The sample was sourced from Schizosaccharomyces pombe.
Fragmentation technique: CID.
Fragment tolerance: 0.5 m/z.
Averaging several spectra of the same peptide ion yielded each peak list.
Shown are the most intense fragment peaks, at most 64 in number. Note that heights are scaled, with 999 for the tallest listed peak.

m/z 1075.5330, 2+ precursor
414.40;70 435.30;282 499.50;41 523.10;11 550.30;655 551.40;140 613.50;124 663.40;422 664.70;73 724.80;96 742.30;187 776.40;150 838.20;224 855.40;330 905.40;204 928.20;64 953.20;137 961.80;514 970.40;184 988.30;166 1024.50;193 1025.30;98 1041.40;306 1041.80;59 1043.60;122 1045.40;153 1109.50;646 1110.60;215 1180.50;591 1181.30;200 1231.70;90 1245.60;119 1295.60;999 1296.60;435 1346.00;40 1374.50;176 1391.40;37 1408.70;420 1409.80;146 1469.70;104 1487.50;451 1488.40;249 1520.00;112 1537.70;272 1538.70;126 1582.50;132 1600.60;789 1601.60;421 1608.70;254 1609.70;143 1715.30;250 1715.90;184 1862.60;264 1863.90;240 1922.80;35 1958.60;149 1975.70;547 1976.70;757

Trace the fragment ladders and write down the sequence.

The 2+ precursor ion, m/z 1075.5330, has neutral mass 2149.051 Da.

y-ion series, C-terminus onward, starting at 19.018 (water plus a proton):
y 435.30: +416.28 = an unresolved gap
y 550.30: +115.00 = D
y 663.40: +113.10 = L/I
y 776.40: +113.00 = L/I
y 905.40: +129.00 = E
y 1109.50: +204.10 = perhaps C + T, or F + G, or G + M(+15.99) (order unknown)
y 1180.50: +71.00 = A
y 1295.60: +115.10 = D
y 1408.70: +113.10 = L/I
y 1537.70: +129.00 = E
y 1608.70: +71.00 = A
y 1922.80: +314.10 = perhaps K/Q + W (order unknown)
Last y ion to whole peptide (MH+): 227.26 = perhaps A + R, or K/Q + V, or L/I + N (order unknown)

b series (read from the N-terminus; start 1.007, a proton):
b 414.40: +413.39 = an unresolved gap
b 613.50: +199.10 = perhaps A + K/Q (order unknown)
b 742.30: +128.80 = E
b 855.40: +113.10 = L/I
b 970.40: +115.00 = D
b 1041.40: +71.00 = A
b 1245.60: +204.20 = perhaps C + T, or F + G, or G + M(+15.99) (order unknown)
b 1374.50: +128.90 = E
b 1487.50: +113.00 = L/I
b 1600.60: +113.10 = L/I
b 1715.90: +115.30 = D
b 1862.60: +146.70 = F
b 1975.70: +113.10 = L/I
Taking water and the last b ion from MH+ leaves 156.35 = R

Across the two ladders, b 414.40 to the complement of y 1922.80: 186.13 = W
Across the two ladders, b 414.40 to the complement of y 1608.70: 127.97 = K/Q

These steps get as far as (227.26 Da)W(K/Q)AELDA(204.20 Da)ELLDFLR, leaving the gaps open. L = Leu or Ile.

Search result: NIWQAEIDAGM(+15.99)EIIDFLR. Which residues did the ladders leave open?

Gap 227.26 -> NI (227.127)
Gap 204.20 -> GM(+15.99) (204.057)
Peptide mass: 2149.051 Da (calculated).

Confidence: confident
Marked peaks: 414.40: b3+, 435.30: y3+, 550.30: y4+, 551.40: y4+ iso1, 613.50: b5+, 663.40: y5+, 742.30: b6+, 776.40: y6+, 838.20: b7-NH3+, 855.40: b7+, 905.40: y7+, 953.20: b8-NH3+ or y16-H2O++, 961.80: y16++, 970.40: b8+, 1024.50: b9-NH3+, 1025.30: b9-NH3+ iso1, 1041.40: b9+, 1109.50: y9+, 1110.60: y9+ iso1, 1180.50: y10+, 1181.30: y10+ iso1, 1245.60: b11+, 1295.60: y11+, 1296.60: y11+ iso1, 1374.50: b12+, 1391.40: y12-NH3+, 1408.70: y12+, 1409.80: y12+ iso1, 1469.70: b13-H2O+, 1487.50: b13+, 1488.40: b13+ iso1, 1537.70: y13+, 1538.70: y13+ iso1, 1582.50: b14-H2O+, 1600.60: b14+, 1601.60: b14+ iso1, 1608.70: y14+, 1609.70: y14+ iso1, 1715.90: b15+, 1862.60: b16+, 1922.80: y16+, 1975.70: b17+, 1976.70: b17+ iso1